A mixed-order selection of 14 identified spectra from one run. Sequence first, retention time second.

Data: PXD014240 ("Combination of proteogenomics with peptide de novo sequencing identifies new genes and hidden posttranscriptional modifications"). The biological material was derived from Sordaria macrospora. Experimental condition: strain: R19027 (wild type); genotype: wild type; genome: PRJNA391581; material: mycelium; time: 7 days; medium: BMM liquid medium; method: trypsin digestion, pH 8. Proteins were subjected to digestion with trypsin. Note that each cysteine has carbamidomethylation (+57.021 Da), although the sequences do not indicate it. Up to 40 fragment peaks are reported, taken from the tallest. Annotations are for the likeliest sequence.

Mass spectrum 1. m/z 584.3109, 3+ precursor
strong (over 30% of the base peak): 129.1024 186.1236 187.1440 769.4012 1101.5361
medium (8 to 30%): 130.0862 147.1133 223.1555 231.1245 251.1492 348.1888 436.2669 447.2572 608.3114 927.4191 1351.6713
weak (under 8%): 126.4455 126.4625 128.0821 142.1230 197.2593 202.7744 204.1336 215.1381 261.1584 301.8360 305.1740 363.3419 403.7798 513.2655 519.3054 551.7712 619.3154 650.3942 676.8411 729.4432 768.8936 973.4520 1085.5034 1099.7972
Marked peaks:
| m/z | ion |
|---|---|
| 147.1133 | y1 +K |
| 204.1336 | y2 +G |
| 261.1584 | y3 +G |
| 348.1888 | y4 +S |
| 447.2572 | y5 +V |
| 619.3154 | y7 +GD |
| 1101.5361 | y12 |
| 1351.6713 | y14 +HI |
| 768.8936 | y16^2 +GK |
| 215.1381 | b2 +TI |
| 650.3942 | b6 |
| 129.1024 | y1-H2O |
| 130.0862 | y1-NH3 |
| 186.1236 | y2-H2O |
| 519.3054 | b5-H2O |
| 729.4432 | b7-H2O |
| 187.1440 | a2 |
| 223.1555 | internal HI-CO |
| 251.1492 | internal HI |
| 436.2669 | internal IGKH |
Peptide matches:
1. TIGKHIPGRGDGDVSGGK: high
RT: 5.8 min

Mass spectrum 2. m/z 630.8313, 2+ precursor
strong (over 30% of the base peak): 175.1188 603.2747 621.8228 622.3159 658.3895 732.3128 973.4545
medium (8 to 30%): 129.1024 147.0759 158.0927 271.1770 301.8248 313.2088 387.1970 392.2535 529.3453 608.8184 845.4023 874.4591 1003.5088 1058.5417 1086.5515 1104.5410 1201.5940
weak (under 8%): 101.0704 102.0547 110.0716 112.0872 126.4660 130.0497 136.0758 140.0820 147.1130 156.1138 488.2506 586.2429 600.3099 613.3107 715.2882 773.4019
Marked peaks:
| m/z | ion |
|---|---|
| 175.1188 | y1 +R |
| 529.3453 | y4 +LQI |
| 658.3895 | y5 +E |
| 773.4019 | y6 +D |
| 874.4591 | y7 +T |
| 1003.5088 | y8 +E |
| 1104.5410 | y9 +T |
| 387.1970 | b3 +RTE |
| 488.2506 | b4 +T |
| 603.2747 | b5 +D |
| 732.3128 | b6 +E |
| 845.4023 | b7 +L |
| 973.4545 | b8 +Q |
| 1086.5515 | b9 +I |
| 158.0927 | y1-NH3 |
| 271.1770 | y2-NH3 |
| 586.2429 | b5-NH3 |
| 715.2882 | b6-NH3 |
| 1058.5417 | a9 |
| 621.8228 | prec-H2O^2 |
| 622.3159 | prec-NH3^2 |
| 101.0704 | imm Q |
| 102.0547 | imm E |
| 112.0872 | imm R-NH3 |
Peptide matches:
1. RTETDELQIR: high
RT: 16.8 min

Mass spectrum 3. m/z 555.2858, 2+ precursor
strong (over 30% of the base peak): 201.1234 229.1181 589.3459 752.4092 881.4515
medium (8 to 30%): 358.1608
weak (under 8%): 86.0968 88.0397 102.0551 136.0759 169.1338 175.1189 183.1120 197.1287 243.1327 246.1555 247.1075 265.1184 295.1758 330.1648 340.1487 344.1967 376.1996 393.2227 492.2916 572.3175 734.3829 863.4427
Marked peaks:
| m/z | ion |
|---|---|
| 175.1189 | y1 +R |
| 246.1555 | y2 +A |
| 393.2227 | y3 +F |
| 492.2916 | y4 +V |
| 589.3459 | y5 +P |
| 295.1758 | y5^2 |
| 752.4092 | y6 +Y |
| 881.4515 | y7 +E |
| 229.1181 | b2 +DL |
| 358.1608 | b3 +E |
| 376.1996 | y3-NH3 |
| 572.3175 | y5-NH3 |
| 863.4427 | y7-H2O |
| 340.1487 | b3-H2O |
| 88.0397 | a1 |
| 201.1234 | a2 |
| 330.1648 | a3 |
| 169.1338 | internal PV-CO |
| 197.1287 | internal PV |
| 243.1327 | internal LE |
| 344.1967 | internal PVF |
| 86.0968 | imm L/I |
| 102.0551 | imm E |
| 136.0759 | imm Y |
Peptide matches:
1. DLEYPVFAR: high
RT: 60.1 min

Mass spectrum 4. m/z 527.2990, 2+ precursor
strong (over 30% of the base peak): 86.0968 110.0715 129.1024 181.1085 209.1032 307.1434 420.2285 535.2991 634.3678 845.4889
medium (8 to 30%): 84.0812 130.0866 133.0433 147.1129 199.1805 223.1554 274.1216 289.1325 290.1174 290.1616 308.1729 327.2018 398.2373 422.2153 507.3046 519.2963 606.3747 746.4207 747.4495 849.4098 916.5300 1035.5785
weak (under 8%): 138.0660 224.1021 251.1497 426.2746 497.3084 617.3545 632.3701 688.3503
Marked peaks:
| m/z | ion |
|---|---|
| 147.1129 | y1 +K |
| 307.1434 | y2 +C |
| 420.2285 | y3 +L |
| 519.2963 | y4 +V |
| 746.4207 | y6 +NI |
| 845.4889 | y7 +V |
| 916.5300 | y8 +A |
| 209.1032 | b2 +HA |
| 308.1729 | b3 +V |
| 422.2153 | b4 +N |
| 535.2991 | b5 +I |
| 634.3678 | b6 +V |
| 747.4495 | b7 +L |
| 129.1024 | y1-H2O |
| 130.0866 | y1-NH3 |
| 289.1325 | y2-H2O |
| 290.1174 | y2-NH3 |
| 290.1616 | b3-H2O |
| 181.1085 | a2 |
| 507.3046 | a5 |
| 606.3747 | a6 |
| 274.1216 | internal LC |
| 327.2018 | internal VNI |
| 398.2373 | internal AVNI |
| 426.2746 | internal VNIV |
| 84.0812 | imm K-NH3 |
| 86.0968 | imm L/I |
| 110.0715 | imm H |
| 133.0433 | imm C(cam) |
Peptide matches:
1. HAVNIVLCK: high
RT: 21.3 min

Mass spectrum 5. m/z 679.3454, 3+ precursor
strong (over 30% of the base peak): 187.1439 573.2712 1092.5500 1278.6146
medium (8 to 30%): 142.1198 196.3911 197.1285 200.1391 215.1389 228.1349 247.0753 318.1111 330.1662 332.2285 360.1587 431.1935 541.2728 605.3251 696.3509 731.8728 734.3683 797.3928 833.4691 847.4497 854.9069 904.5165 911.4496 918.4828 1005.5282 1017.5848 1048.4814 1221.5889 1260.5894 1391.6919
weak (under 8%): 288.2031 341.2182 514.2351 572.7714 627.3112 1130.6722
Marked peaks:
| m/z | ion |
|---|---|
| 332.2285 | y3 +KGK |
| 605.3251 | y6 +SAD |
| 734.3683 | y7 +E |
| 847.4497 | y8 +I |
| 918.4828 | y9 +A |
| 1005.5282 | y10 +S |
| 1092.5500 | y11 +S |
| 1221.5889 | y12 +E |
| 1278.6146 | y13 +G |
| 1391.6919 | y14 +I |
| 696.3509 | y14^2 |
| 731.8728 | y15^2 +A |
| 797.3928 | y16^2 +M |
| 854.9069 | y17^2 +D |
| 911.4496 | y18^2 +L |
| 215.1389 | b2 +LT |
| 197.1285 | b2-H2O |
| 627.3112 | b6-H2O |
| 187.1439 | a2 |
| 247.0753 | internal DM |
| 318.1111 | internal DMA |
| 330.1662 | internal TLD |
| 360.1587 | internal LDM |
| 431.1935 | internal LDMA |
Peptide matches:
1. LTLDMAIGESSAIESADKGK: high
RT: 57.2 min

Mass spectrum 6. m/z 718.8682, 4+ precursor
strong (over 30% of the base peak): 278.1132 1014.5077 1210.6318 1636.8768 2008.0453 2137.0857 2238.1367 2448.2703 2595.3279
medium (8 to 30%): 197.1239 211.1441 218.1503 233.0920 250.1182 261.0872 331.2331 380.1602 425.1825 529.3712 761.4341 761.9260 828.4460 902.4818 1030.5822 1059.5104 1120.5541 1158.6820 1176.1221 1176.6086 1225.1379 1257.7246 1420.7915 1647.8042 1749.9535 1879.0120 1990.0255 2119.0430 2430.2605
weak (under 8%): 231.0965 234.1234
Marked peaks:
| m/z | ion |
|---|---|
| 218.1503 | y2 +AK |
| 331.2331 | y3 +I |
| 529.3712 | y5 +VV |
| 902.4818 | y8 +EED |
| 1030.5822 | y9 +K |
| 1158.6820 | y10 +K |
| 1257.7246 | y11 +V |
| 1420.7915 | y12 +Y |
| 761.4341 | y13^2 +T |
| 1636.8768 | y14 +D |
| 1749.9535 | y15 +L |
| 1879.0120 | y16 +E |
| 2008.0453 | y17 +E |
| 2137.0857 | y18 +E |
| 2238.1367 | y19 +T |
| 1176.1221 | y20^2 +L |
| 2448.2703 | y21 +P |
| 2595.3279 | y22 +F |
| 278.1132 | b2 +YN |
| 425.1825 | b3 +F |
| 1990.0255 | y17-H2O |
| 2119.0430 | y18-H2O |
| 2430.2605 | y21-H2O |
| 261.0872 | b2-NH3 |
| 250.1182 | a2 |
| 211.1441 | internal PL |
| 231.0965 | internal TE |
Peptide matches:
1. YNFPLTEEELDTYVKKEEDVVIAK: high
RT: 76.6 min

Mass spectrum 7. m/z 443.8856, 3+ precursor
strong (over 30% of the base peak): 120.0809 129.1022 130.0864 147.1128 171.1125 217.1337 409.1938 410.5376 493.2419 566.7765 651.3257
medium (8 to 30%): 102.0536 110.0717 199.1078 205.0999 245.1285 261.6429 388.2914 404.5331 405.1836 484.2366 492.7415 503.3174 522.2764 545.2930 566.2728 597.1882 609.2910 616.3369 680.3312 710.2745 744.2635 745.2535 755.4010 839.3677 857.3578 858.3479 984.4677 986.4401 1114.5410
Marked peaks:
| m/z | ion |
|---|---|
| 147.1128 | y1 +K |
| 388.2914 | y3 +LK |
| 503.3174 | y4 +D |
| 755.4010 | y6 +DH |
| 984.4677 | y9 +GGD |
| 492.7415 | y9^2 |
| 566.2728 | y10^2 +F |
| 199.1078 | b2 +TP |
| 129.1022 | y1-H2O |
| 130.0864 | y1-NH3 |
| 171.1125 | a2 |
| 110.0717 | imm H |
| 120.0809 | imm F |
Peptide matches:
1. TPFGGDDHDLKK: high
Probably co-isolated: RHDLEASVEM[Oxidation]K, charge 3, m/z 444.22; its peaks: b3 409.1938, b4 522.2764, y5 609.2910, y6 680.3312
RT: 9.1 min

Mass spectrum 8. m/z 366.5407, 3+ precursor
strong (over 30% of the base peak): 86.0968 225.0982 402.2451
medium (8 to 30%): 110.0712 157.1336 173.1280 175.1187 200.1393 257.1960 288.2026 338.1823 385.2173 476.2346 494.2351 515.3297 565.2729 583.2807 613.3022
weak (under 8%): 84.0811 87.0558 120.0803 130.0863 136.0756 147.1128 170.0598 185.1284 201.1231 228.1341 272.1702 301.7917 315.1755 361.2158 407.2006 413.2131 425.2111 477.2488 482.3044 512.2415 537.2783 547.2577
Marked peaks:
| m/z | ion |
|---|---|
| 175.1187 | y1 +R |
| 288.2026 | y2 +L |
| 402.2451 | y3 +N |
| 515.3297 | y4 +I |
| 225.0982 | b2 +SH |
| 338.1823 | b3 +I |
| 425.2111 | b4 +S |
| 512.2415 | b5 +S |
| 583.2807 | b6 +A |
| 385.2173 | y3-NH3 |
| 407.2006 | b4-H2O |
| 494.2351 | b5-H2O |
| 565.2729 | b6-H2O |
| 157.1336 | internal AI-CO |
| 173.1280 | internal IS-CO |
| 185.1284 | internal AI |
| 200.1393 | internal IN-CO |
| 201.1231 | internal IS |
| 228.1341 | internal IN |
| 86.0968 | imm L/I |
| 87.0558 | imm N |
| 110.0712 | imm H |
Peptide matches:
1. SHISSAINLR: high
RT: 18.5 min

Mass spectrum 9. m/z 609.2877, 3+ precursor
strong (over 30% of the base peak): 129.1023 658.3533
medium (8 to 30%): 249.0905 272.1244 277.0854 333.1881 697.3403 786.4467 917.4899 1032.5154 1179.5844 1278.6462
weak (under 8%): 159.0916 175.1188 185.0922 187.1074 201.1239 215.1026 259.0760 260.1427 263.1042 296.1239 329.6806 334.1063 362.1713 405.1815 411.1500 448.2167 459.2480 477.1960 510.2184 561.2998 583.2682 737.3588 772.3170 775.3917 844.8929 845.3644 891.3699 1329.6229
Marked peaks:
| m/z | ion |
|---|---|
| 175.1188 | y1 +R |
| 333.1881 | y3 +AS |
| 448.2167 | y4 +D |
| 561.2998 | y5 +L |
| 658.3533 | y6 +P |
| 329.6806 | y6^2 |
| 786.4467 | y7 +K |
| 917.4899 | y8 +M |
| 459.2480 | y8^2 |
| 1032.5154 | y9 +D |
| 1179.5844 | y10 +F |
| 1278.6462 | y11 +V |
| 697.3403 | y12^2 +D |
| 775.3917 | y14^2 +GV |
| 277.0854 | b2 +M[Oxidation]E |
| 334.1063 | b3 +G |
| 259.0760 | b2-H2O |
| 845.3644 | b8-CH4SO |
| 249.0905 | a2 |
| 187.1074 | internal VD-CO |
| 215.1026 | internal VD |
| 260.1427 | internal MK |
| 263.1042 | internal FD |
| 272.1244 | internal GVD |
| 362.1713 | internal DVF |
| 477.1960 | internal DVFD |
Peptide matches:
1. M[Oxidation]EGVDVFDMKPLDASR: high
RT: 58.3 min

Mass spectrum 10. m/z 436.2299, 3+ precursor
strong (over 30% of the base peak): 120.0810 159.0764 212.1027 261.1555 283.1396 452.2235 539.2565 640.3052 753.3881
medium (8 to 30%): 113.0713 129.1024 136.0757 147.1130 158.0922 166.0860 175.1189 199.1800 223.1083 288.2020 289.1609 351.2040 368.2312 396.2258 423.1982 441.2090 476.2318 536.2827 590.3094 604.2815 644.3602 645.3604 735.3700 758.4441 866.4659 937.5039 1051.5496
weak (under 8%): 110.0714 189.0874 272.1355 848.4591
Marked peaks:
| m/z | ion |
|---|---|
| 175.1189 | y1 +R |
| 289.1609 | y2 +N |
| 452.2235 | y3 +Y |
| 539.2565 | y4 +S |
| 640.3052 | y5 +T |
| 753.3881 | y6 +L |
| 866.4659 | y7 +I |
| 937.5039 | y8 +A |
| 1051.5496 | y9 +N |
| 159.0764 | b2 +GT |
| 441.2090 | b5 +PNA |
| 158.0922 | y1-NH3 |
| 272.1355 | y2-NH3 |
| 735.3700 | y6-H2O |
| 848.4591 | y7-H2O |
| 423.1982 | b5-H2O |
| 536.2827 | b6-H2O |
| 189.0874 | internal TS |
| 212.1027 | internal PN |
| 283.1396 | internal PNA |
| 396.2258 | internal PNAI |
| 136.0757 | imm Y |
Peptide matches:
1. GTPNAILTSYNR: high
RT: 36.7 min

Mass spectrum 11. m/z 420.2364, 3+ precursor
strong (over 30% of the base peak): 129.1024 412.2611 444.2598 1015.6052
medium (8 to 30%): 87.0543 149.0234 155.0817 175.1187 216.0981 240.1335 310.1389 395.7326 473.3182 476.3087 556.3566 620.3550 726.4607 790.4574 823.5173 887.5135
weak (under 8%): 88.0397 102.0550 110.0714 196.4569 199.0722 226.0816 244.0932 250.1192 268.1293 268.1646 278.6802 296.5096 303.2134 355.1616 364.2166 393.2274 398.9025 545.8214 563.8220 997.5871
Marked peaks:
| m/z | ion |
|---|---|
| 175.1187 | y1 +R |
| 303.2134 | y2 +K |
| 473.3182 | y4 +GL |
| 620.3550 | y5 +M[Oxidation] |
| 790.4574 | y7 +GL |
| 395.7326 | y7^2 |
| 887.5135 | y8 +P |
| 444.2598 | y8^2 |
| 296.5096 | y8^3 |
| 1015.6052 | y9 +K |
| 244.0932 | b2 +NE |
| 556.3566 | y5-CH4SO |
| 726.4607 | y7-CH4SO |
| 823.5173 | y8-CH4SO |
| 412.2611 | y8-CH4SO^2 |
| 563.8220 | y10-H2O^2 |
| 226.0816 | b2-H2O |
| 355.1616 | b3-NH3 |
| 87.0543 | a1 |
| 216.0981 | a2 |
| 398.9025 | prec-CH4SO^3 |
| 155.0817 | internal PG |
| 268.1646 | internal PGL |
| 102.0550 | imm E |
Peptide matches:
1. NEKPGLM[Oxidation]GLKR: high
RT: 7.0 min

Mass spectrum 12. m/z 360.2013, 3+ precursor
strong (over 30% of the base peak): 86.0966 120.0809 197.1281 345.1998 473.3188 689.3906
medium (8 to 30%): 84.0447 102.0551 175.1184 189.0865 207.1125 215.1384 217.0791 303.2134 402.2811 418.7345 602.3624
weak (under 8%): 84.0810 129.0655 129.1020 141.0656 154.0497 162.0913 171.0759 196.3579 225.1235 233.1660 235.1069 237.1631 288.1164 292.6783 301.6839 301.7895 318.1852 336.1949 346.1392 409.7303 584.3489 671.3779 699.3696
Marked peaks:
| m/z | ion |
|---|---|
| 175.1184 | y1 +R |
| 303.2134 | y2 +K |
| 402.2811 | y3 +V |
| 473.3188 | y4 +A |
| 237.1631 | y4^2 |
| 602.3624 | y5 +E |
| 301.6839 | y5^2 |
| 689.3906 | y6 +S |
| 345.1998 | y6^2 |
| 418.7345 | y7^2 +F |
| 584.3489 | y5-H2O |
| 292.6783 | y5-H2O^2 |
| 671.3779 | y6-H2O |
| 336.1949 | y6-H2O^2 |
| 409.7303 | y7-H2O^2 |
| 225.1235 | b2-H2O |
| 102.0551 | a1 |
| 215.1384 | a2 |
| 207.1125 | internal FS-CO |
| 235.1069 | internal FS |
| 288.1164 | internal SEA |
| 84.0447 | imm E-H2O |
| 84.0810 | imm K-NH3 |
| 86.0966 | imm L/I |
| 120.0809 | imm F |
Peptide matches:
1. ELFSEAVKR: high
RT: 22.9 min

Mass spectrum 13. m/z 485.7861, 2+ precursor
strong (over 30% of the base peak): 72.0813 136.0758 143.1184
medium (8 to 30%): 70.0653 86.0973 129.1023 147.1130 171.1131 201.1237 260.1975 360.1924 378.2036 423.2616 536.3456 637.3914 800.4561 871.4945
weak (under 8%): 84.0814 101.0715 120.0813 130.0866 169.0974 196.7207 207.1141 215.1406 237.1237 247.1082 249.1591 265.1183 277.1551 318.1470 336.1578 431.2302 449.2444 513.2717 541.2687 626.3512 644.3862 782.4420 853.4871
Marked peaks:
| m/z | ion |
|---|---|
| 147.1130 | y1 +K |
| 260.1975 | y2 +L |
| 423.2616 | y3 +Y |
| 536.3456 | y4 +L |
| 637.3914 | y5 +T |
| 800.4561 | y6 +Y |
| 871.4945 | y7 +A |
| 171.1131 | b2 +VA |
| 129.1023 | y1-H2O |
| 130.0866 | y1-NH3 |
| 782.4420 | y6-H2O |
| 853.4871 | y7-H2O |
| 143.1184 | a2 |
| 215.1406 | internal TL |
| 237.1237 | internal YT-CO |
| 247.1082 | internal YT-H2O |
| 249.1591 | internal LY-CO |
| 265.1183 | internal YT |
| 277.1551 | internal LY |
| 318.1470 | internal AYT-H2O |
| 336.1578 | internal AYT |
| 360.1924 | internal YTL-H2O |
| 378.2036 | internal YTL |
| 541.2687 | internal YTLY |
| 72.0813 | imm V |
| 84.0814 | imm K-NH3 |
| 86.0973 | imm L/I |
| 136.0758 | imm Y |
Peptide matches:
1. VAYTLYLK: high
RT: 46.0 min

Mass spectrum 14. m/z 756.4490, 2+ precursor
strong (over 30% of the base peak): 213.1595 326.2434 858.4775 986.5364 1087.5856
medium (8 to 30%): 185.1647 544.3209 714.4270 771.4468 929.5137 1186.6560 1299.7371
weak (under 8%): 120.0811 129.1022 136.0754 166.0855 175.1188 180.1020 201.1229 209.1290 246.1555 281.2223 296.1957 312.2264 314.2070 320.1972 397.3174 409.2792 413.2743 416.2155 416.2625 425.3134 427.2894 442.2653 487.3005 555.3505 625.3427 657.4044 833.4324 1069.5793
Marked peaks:
| m/z | ion |
|---|---|
| 175.1188 | y1 +R |
| 246.1555 | y2 +A |
| 416.2625 | y4 +AV |
| 487.3005 | y5 +A |
| 544.3209 | y6 +G |
| 657.4044 | y7 +I |
| 714.4270 | y8 +G |
| 771.4468 | y9 +G |
| 858.4775 | y10 +S |
| 929.5137 | y11 +A |
| 986.5364 | y12 +G |
| 1087.5856 | y13 +T |
| 1186.6560 | y14 +V |
| 1299.7371 | y15 +L |
| 213.1595 | b2 +LV |
| 326.2434 | b3 +L |
| 425.3134 | b4 +V |
| 1069.5793 | y13-H2O |
| 185.1647 | a2 |
| 397.3174 | a4 |
| 201.1229 | internal VT |
| 296.1957 | internal LVT-H2O |
| 312.2264 | internal VLV |
| 314.2070 | internal LVT |
| 413.2743 | internal VLVT |
Peptide matches:
1. LVLVTGASGGIGAAVAR: high
RT: 58.2 min